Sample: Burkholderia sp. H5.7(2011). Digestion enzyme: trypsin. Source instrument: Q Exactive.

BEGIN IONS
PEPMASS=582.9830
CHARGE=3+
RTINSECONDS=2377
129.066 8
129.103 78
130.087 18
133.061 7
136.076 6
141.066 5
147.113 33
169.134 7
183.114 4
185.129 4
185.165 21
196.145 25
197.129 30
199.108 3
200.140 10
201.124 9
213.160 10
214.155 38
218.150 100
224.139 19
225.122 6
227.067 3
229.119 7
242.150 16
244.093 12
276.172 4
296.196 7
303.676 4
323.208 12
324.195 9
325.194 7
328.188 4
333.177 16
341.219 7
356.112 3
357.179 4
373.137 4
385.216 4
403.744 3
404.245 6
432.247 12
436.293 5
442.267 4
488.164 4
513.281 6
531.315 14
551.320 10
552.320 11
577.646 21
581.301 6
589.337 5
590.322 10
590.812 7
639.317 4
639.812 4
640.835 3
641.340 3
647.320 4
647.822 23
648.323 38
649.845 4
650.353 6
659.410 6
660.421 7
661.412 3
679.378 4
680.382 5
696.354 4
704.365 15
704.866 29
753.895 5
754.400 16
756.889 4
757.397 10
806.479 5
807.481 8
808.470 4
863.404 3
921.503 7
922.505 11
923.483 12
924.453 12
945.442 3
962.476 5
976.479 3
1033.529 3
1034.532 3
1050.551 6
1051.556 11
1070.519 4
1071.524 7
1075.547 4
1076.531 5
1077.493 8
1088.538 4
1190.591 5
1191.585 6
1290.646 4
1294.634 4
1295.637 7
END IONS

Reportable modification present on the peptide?
None.

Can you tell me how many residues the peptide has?
15 amino acid residues.

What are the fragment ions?
129.10,y(1)-H2O
130.09,y(1)-NH3
147.11,y(1)
200.14,y(2)-H2O
201.12,y(2)-NH3
214.16,a(2)
218.15,y(2)
224.14,b(2)-H2O
225.12,b(2)-NH3
242.15,b(2)
323.21,b(3)-H2O
324.20,b(3)-NH3
328.19,internal VLD
333.18,y(3)
341.22,b(3)
357.18,internal LDQ
373.14,internal DQE
403.74,y(7)++
432.25,y(4)
436.29,b(4)-H2O
442.27,internal KVVD
488.16,internal DQED
531.32,y(5)
551.32,b(5)-H2O
647.32,y(11)++
659.41,y(6)
679.38,b(6)-H2O
756.89,b(13)-NH3++
806.48,y(7)
921.50,y(8)
1033.53,y(9)-NH3
1034.53,y(9)-NH3 13C
1050.55,y(9)
1070.52,b(9)-H2O
1088.54,b(9)

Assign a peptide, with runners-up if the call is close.
QLVLDQEDFKVVDAK
Probability: 99%
Also possible: none close

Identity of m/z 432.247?
The peak at m/z 432.247 belongs to y(4), i.e. the last 4 residues (VDAK), charge 1+.

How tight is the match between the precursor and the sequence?
A theoretical m/z of 582.9806 puts the error at +4.1 ppm.

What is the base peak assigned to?
Ion: y(2). m/z: 218.150. Corresponds to the last 2 residues (AK), charge 1+.